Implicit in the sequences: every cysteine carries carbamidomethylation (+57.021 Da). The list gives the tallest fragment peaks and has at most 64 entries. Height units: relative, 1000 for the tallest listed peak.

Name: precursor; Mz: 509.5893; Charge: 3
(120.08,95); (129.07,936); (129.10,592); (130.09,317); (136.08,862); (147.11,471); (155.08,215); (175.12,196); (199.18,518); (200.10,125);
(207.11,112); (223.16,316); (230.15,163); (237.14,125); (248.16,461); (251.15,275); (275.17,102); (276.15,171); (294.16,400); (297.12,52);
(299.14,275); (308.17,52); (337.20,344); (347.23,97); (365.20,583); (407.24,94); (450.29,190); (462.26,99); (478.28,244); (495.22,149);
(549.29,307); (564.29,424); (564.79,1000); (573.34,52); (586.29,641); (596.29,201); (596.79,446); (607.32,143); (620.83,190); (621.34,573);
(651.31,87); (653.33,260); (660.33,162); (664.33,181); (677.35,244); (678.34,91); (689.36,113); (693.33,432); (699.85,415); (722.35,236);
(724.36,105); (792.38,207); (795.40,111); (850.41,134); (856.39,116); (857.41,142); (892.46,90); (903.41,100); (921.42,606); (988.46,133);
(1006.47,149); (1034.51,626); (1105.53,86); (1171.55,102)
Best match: GAAGVHIEDQSS(fo)VTK, 75%; alternatively GAAGVHIEDQS(fo)SVTK, 10%
Localization is not certain.
Precursor neutral mass: 1525.746 Da
Assigned peaks (top candidate):
* 147.11 = y1
* 248.16 = y2
* 347.23 = y3
* 462.26 = y4
* 549.29 = y5
* 677.35 = y6
* 792.38 = y7
* 921.42 = y8
* 1034.51 = y9
* 1171.55 = y10
* 586.29 = y10²⁺
* 664.33 = y12²⁺
* 699.85 = y13²⁺
* 129.07 = b2
* 200.10 = b3
* 850.41 = b9
* 129.10 = y1-H2O
* 130.09 = y1-NH3
* 230.15 = y2-H2O
* 660.33 = y6-NH3
* 903.41 = y8-H2O
* 294.16 = int. GVH
* 365.20 = int. AGVH
* 407.24 = int. GVHI
* 495.22 = int. HIED

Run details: The sample material stems from Arabidopsis thaliana. Conditions of this sample: strain: Col-0; genotype: wild type; material: seedlings (cotyledons); treatment: lincomycin; time: 6 days after sowing; extract: soluble protein fraction. Proteins were proteolysed with trypsin. The mass spectrometer used for acquisition was Q Exactive.